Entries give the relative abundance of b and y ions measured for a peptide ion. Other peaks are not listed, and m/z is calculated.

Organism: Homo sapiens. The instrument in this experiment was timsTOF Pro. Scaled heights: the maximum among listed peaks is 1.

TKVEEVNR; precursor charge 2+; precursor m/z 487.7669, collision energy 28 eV
| 329.218 | 0.552 | = b3
| 388.230 | 0.466 | = y3
| 646.315 | 0.922 | = y5
| 745.384 | 1.000 | = y6
| 800.415 | 0.491 | = b7
| 873.479 | 0.466 | = y7

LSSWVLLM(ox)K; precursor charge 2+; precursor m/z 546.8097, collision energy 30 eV
| 407.232 | 0.826 | = y3
| 520.316 | 0.871 | = y4
| 573.303 | 0.705 | = b5
| 619.385 | 1.000 | = y5
| 686.387 | 0.447 | = b6
| 805.464 | 0.644 | = y6
| 892.496 | 0.591 | = y7
| 979.528 | 0.515 | = y8

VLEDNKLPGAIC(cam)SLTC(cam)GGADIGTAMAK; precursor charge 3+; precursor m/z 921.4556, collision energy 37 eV
| 349.190 | 0.508 | = y3
| 420.228 | 0.789 | = y4
| 455.256 | 0.859 | = b8++
| 457.229 | 0.633 | = b4
| 519.285 | 0.375 | = b10++
| 571.272 | 0.430 | = b5
| 576.263 | 0.992 | = y12++
| 578.297 | 0.273 | = y6
| 626.787 | 0.953 | = y13++
| 655.842 | 0.758 | = b12++
| 691.381 | 0.602 | = y7
| 699.358 | 0.750 | = b13++
| 699.367 | 0.211 | = b6
| 806.408 | 0.375 | = y8
| 806.424 | 0.703 | = b15++
| 806.860 | 0.492 | = y16++
| 812.451 | 0.742 | = b7
| 877.445 | 0.148 | = y9
| 886.440 | 0.648 | = b16++
| 909.504 | 0.406 | = b8
| 914.950 | 0.672 | = b17++
| 927.431 | 0.594 | = y19++
| 934.466 | 0.391 | = y10
| 966.525 | 0.477 | = b9
| 975.958 | 0.680 | = y20++
| 991.488 | 1.000 | = y11
| 1032.500 | 0.805 | = y21++
| 1037.563 | 0.172 | = b10
| 1093.035 | 0.688 | = b21++
| 1096.547 | 0.812 | = y22++
| 1150.647 | 0.383 | = b11
| 1151.518 | 0.484 | = y12
| 1153.569 | 0.492 | = y23++
| 1252.566 | 0.672 | = y13
| 1275.604 | 0.328 | = y25++
| 1310.677 | 0.414 | = b12
| 1332.146 | 0.781 | = y26++
| 1397.709 | 0.430 | = b13
| 1611.841 | 0.766 | = b15
| 1612.713 | 0.344 | = y16

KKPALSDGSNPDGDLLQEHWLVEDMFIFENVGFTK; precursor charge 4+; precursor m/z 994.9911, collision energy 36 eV
| 452.250 | 0.317 | = y4
| 551.319 | 0.676 | = y5
| 665.362 | 0.621 | = y6
| 794.404 | 0.524 | = y7
| 884.484 | 0.407 | = b9
| 941.473 | 0.365 | = y8
| 987.987 | 0.752 | = y16++
| 1054.557 | 0.545 | = y9
| 1241.609 | 0.503 | = y20++
| 1355.665 | 0.448 | = y22++
| 1388.666 | 0.648 | = b25++
| 1462.200 | 1.000 | = b26++

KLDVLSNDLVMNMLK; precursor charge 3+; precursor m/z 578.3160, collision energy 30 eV
| 260.197 | 0.414 | = y2
| 318.664 | 0.365 | = y5++
| 357.213 | 0.410 | = b3
| 391.237 | 0.254 | = y3
| 443.237 | 0.391 | = b8++
| 456.282 | 0.417 | = b4
| 505.280 | 0.547 | = y4
| 569.366 | 0.684 | = b5
| 636.321 | 0.994 | = y5
| 656.398 | 0.329 | = b6
| 735.389 | 0.306 | = y6
| 737.376 | 0.345 | = b13++
| 770.441 | 0.342 | = b7
| 848.473 | 0.260 | = y7
| 885.468 | 1.000 | = b8
| 963.500 | 0.179 | = y8
| 998.552 | 0.352 | = b9
| 1077.543 | 0.114 | = y9

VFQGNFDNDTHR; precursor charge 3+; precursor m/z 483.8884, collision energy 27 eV
| 312.178 | 0.748 | = y2
| 413.226 | 0.817 | = y3
| 452.699 | 0.383 | = y7++
| 528.253 | 0.635 | = y4
| 538.231 | 0.800 | = y9++
| 602.260 | 0.896 | = y10++
| 642.295 | 0.609 | = y5
| 675.795 | 1.000 | = y11++
| 757.322 | 0.539 | = y6
| 904.391 | 0.861 | = y7
| 1075.455 | 0.826 | = y9

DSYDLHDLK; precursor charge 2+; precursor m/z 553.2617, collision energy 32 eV
| 260.197 | 0.374 | = y2
| 366.130 | 0.322 | = b3
| 375.224 | 1.000 | = y3
| 512.283 | 0.787 | = y4
| 625.367 | 0.361 | = y5
| 731.299 | 0.226 | = b6
| 740.394 | 0.917 | = y6
| 846.326 | 0.383 | = b7
| 903.457 | 0.235 | = y7
| 990.489 | 0.265 | = y8

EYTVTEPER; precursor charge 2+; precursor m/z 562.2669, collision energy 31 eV
| 394.161 | 0.374 | = b3
| 401.214 | 1.000 | = y3
| 530.257 | 0.275 | = y4
| 594.277 | 0.478 | = b5
| 631.305 | 0.929 | = y5
| 730.373 | 0.483 | = y6
| 831.421 | 0.654 | = y7
| 994.484 | 0.374 | = y8

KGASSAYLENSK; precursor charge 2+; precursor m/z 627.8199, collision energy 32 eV
| 348.188 | 1.000 | = y3
| 665.325 | 0.383 | = b7
| 778.409 | 0.543 | = b8
| 824.415 | 0.417 | = y7
| 907.452 | 0.309 | = b9
| 998.479 | 0.594 | = y9
| 1021.495 | 0.491 | = b10
| 1108.527 | 0.394 | = b11
| 1126.537 | 0.411 | = y11

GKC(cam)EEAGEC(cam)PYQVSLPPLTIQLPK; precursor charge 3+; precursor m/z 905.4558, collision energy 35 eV
| 503.818 | 0.423 | = y9++
| 598.392 | 0.391 | = y5
| 604.240 | 0.336 | = b5
| 653.411 | 0.373 | = y12++
| 675.277 | 0.277 | = b6
| 705.277 | 0.400 | = b12++
| 732.298 | 0.277 | = b7
| 754.811 | 1.000 | = b13++
| 854.869 | 0.464 | = b15++
| 861.341 | 0.827 | = b8
| 909.577 | 0.373 | = y8
| 951.922 | 0.132 | = b17++
| 1006.630 | 0.396 | = y9
| 1021.371 | 0.368 | = b9
| 1206.746 | 0.300 | = y11
| 1281.487 | 0.509 | = b11
| 1595.646 | 0.191 | = b14

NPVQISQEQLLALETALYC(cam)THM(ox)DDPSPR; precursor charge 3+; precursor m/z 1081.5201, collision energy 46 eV
| 311.171 | 0.529 | = b3
| 417.177 | 0.444 | = y7++
| 439.230 | 1.000 | = b4
| 456.257 | 0.396 | = y4
| 536.230 | 0.502 | = y9++
| 552.314 | 0.257 | = b5
| 571.283 | 0.374 | = y5
| 639.346 | 0.460 | = b6
| 767.405 | 0.364 | = b7
| 896.447 | 0.241 | = b8
| 970.405 | 0.294 | = y8
| 1302.607 | 0.529 | = y22++
| 1346.123 | 0.444 | = y23++
| 1516.229 | 0.401 | = y26++

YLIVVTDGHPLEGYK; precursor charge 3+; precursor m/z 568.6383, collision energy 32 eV
| 277.155 | 0.332 | = b2
| 367.198 | 0.422 | = y3
| 390.239 | 0.407 | = b3
| 489.307 | 0.460 | = b4
| 496.240 | 0.536 | = y4
| 558.770 | 0.308 | = y10++
| 608.304 | 0.645 | = y11++
| 609.324 | 0.318 | = y5
| 657.838 | 0.645 | = y12++
| 706.377 | 1.000 | = y6
| 714.380 | 0.299 | = y13++
| 770.922 | 0.446 | = y14++
| 843.436 | 0.161 | = y7
| 900.457 | 0.384 | = y8
| 1015.484 | 0.355 | = y9
| 1116.532 | 0.498 | = y10
| 1215.600 | 0.313 | = y11

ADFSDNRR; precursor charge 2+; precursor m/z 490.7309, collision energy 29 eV
| 334.140 | 0.947 | = b3
| 445.263 | 0.612 | = y3
| 560.290 | 1.000 | = y4
| 647.322 | 0.559 | = y5
| 806.343 | 0.520 | = b7